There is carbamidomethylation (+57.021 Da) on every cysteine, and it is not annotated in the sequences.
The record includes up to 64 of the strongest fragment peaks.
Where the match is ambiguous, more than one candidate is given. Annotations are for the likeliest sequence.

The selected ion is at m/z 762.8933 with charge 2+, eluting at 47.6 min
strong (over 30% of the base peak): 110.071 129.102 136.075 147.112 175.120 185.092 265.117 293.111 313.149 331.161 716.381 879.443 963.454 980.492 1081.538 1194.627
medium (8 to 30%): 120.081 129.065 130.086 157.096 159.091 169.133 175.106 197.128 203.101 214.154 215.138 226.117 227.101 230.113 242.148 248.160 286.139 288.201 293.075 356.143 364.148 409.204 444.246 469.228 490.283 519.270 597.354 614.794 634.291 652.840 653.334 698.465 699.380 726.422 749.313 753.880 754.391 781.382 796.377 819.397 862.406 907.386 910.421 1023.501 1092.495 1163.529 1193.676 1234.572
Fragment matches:
716.381: y6
1081.538: y9
129.102: y1-H2O
136.075: imm. Y
313.149: b3-H2O
1194.627: y10
980.492: y8
879.443: y7
331.161: b3
265.117: internal TY
185.092: b2-H2O
963.454: y8-NH3
147.112: y1
130.086: y1-NH3
214.154: internal QI-CO
862.406: y7-NH3
652.840: y11-H2O++
356.143: internal PEE
230.113: internal TQ
242.148: internal QI
203.101: b2
248.160: y2
469.228: internal PEEI
444.246: b4
197.128: internal IT-H2O
215.138: internal IT
653.334: y11-NH3++
753.880: precursor-H2O++
490.283: y4
175.106: a2
227.101: internal PE
Proposed sequence: TTQITTYPEEITK (99%)
Modified residues: none; Mass error: +0.1 ppm; Intensity explained: 62%; Bond coverage: 9 of 12; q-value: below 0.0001; Neutral mass: 1523.772 Da; Order not shown by the fragments: P8-E9, E10-I11
Probable co-eluting peptide: YEAAETLDDCAIR, charge 2, m/z 763.84; its peaks: y1 175.120, y2 288.201, b2 293.111, b3 364.148, y4 519.270, y9 1092.495, y10 1163.529, y11 1234.572

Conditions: Taxon: Nasonia vitripennis. enzyme=trypsin. Note that the instrument was Q Exactive HF.